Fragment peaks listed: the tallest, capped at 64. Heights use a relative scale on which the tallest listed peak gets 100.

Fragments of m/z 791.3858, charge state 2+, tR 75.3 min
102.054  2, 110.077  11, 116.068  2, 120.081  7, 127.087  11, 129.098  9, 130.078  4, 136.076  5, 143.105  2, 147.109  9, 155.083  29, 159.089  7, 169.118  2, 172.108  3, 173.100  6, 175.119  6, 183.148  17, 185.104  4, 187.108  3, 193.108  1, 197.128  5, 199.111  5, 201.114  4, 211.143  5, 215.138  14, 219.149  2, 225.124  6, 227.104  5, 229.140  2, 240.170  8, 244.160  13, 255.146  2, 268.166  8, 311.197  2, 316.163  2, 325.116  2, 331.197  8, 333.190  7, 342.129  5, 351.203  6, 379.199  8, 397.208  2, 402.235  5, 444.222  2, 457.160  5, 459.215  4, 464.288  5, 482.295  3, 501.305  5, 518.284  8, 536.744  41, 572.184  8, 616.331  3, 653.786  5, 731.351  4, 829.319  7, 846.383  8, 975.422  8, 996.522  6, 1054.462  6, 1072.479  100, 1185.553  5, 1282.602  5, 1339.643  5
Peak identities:
331.20  y3
402.24  y4
501.31  y5
616.33  y6
731.35  y7
846.38  y8
975.42  y9
1072.48  y10
536.74  y10(2+)
1185.55  y11
1339.64  y13
397.21  b4
1054.46  y10-18
225.12  b2-18
379.20  b4-18
102.05  a1
215.14  a2
127.09  int GP-28
155.08  int GP
183.15  int PL-28
211.14  int PL
227.10  int PE
268.17  int LGP
342.13  int PED
572.18  int PEDDD
Assignment: ELGPLPEDDDVASPK
Confidence: very strong, 99%
Molecular formula: C68H108N16O27; Monoisotopic mass: 1580.7570 Da; Share of listed intensity explained: 63%; Bonds covered: 10 of 14; Organism: Gallus gallus; Observed mass: 1580.757 Da; Residues the ladder does not order: E1-L2, G3-P4, S13-K15

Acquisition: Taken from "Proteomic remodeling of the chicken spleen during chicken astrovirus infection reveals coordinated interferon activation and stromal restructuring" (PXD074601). Derived from Gallus gallus. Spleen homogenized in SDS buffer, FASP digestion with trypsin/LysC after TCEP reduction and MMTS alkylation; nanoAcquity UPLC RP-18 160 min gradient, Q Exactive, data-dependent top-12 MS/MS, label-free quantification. Experimental condition: strain: specific-pathogen-free White Leghorn; material: spleen; time: 4 days post-infection. Proteolytic enzyme: trypsin. These spectra were measured on Q Exactive.